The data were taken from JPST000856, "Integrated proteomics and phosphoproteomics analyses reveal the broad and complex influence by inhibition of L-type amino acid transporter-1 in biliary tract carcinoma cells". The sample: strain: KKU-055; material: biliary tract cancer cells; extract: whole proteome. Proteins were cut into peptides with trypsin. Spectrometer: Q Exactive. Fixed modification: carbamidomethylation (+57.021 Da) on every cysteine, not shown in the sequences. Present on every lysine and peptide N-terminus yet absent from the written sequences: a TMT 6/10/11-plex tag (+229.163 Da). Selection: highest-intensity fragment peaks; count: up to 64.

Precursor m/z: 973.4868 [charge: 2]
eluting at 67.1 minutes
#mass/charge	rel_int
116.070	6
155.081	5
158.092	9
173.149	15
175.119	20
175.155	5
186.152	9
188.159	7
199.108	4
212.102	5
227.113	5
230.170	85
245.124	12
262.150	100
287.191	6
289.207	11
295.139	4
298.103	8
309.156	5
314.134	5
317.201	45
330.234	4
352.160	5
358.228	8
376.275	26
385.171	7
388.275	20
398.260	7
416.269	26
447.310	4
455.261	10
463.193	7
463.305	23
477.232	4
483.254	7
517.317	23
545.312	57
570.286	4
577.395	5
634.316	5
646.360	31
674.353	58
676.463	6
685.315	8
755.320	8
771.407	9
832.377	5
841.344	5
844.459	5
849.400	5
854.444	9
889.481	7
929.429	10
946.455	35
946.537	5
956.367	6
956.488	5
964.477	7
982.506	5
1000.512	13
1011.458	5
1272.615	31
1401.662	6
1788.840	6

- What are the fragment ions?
  262.150	y2
230.170	whole tag
674.353	b4
545.312	b3
317.201	b1
946.455	y10
646.360	a4
1272.615	y13
416.269	b2
517.317	a3
175.119	y1
388.275	a2
1000.512	b7
245.124	y2-NH3
289.207	a1
929.429	y10-NH3
771.407	b5
158.092	y1-NH3
854.444	b6-H2O
964.477	precursor-H2O²⁺
398.260	b2-H2O
483.254	PGGTGL internal
1401.662	y14
982.506	b7-H2O
155.081	PG internal
849.400	y9
634.316	y6
832.377	y9-NH3
212.102	PGG internal
199.108	PT internal

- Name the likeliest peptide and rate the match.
  SVEEPTQPGGTGLSDSR, confident

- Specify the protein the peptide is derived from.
  Kinesin light chain 2 (KLC2, Q9H0B6), residues 589 to 605.

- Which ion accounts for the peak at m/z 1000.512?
  That's b7 at m/z 1000.512, in other words the first 7 residues (SVEEPTQ), charge 1+.

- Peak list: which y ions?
  y1, y2, y6, y9, y10, y13 and y14.